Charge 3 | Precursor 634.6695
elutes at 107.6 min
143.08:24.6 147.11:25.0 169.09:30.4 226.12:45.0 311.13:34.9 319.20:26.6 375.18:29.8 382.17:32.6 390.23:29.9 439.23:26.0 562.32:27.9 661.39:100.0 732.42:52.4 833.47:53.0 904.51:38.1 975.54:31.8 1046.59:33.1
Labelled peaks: 147.11 is y1 +K; 319.20 is y3 +TA; 390.23 is y4 +A; 562.32 is y6 +TA; 661.39 is y7 +V; 732.42 is y8 +A; 833.47 is y9 +T; 904.51 is y10 +A; 975.54 is y11 +A; 1046.59 is y12 +A; 311.13 is b4-H2O; 382.17 is b5-H2O; 143.08 is internal AA
Candidate sequences:
  EGAAAAAATAAAAATAVTAATAK (confidence 0.90)
Mass error: +0.7 ppm; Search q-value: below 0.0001; From protein: type I protein arginine methyltransferase (CHLRE_09g393050v5, A0A2K3DDC9); Organism: Chlamydomonas reinhardtii; Order not shown by the fragments: E1-A11, T18-A19, T21-A22

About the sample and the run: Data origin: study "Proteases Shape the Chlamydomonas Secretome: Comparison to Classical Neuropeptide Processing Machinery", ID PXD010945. Source species: Chlamydomonas reinhardtii. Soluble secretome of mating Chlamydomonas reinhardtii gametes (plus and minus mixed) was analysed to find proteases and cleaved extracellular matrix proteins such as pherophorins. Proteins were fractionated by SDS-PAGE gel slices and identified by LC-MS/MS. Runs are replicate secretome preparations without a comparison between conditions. Sample details: material: soluble secretome of mating gametes; extract: SDS-PAGE gel slice, tryptic digest. The protease used was trypsin. Spectra from Orbitrap Fusion.